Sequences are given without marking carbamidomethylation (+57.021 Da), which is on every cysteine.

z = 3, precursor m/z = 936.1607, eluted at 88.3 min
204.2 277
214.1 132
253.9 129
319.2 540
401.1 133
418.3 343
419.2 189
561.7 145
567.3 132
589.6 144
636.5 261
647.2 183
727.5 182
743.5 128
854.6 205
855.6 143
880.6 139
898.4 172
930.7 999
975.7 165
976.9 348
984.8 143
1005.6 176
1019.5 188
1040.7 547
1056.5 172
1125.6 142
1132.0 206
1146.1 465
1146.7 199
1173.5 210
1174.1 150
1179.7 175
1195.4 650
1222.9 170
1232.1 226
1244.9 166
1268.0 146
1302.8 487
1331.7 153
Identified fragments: none made
Likeliest peptide: no confident match
Observed mass: 2805.460 Da

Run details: The sample comes from Methylorubrum extorquens PA1. Cleavage enzyme: trypsin. Precursors were fragmented using HCD; instrument: Orbitrap Fusion. Fragment m/z values are accurate only to about 0.5.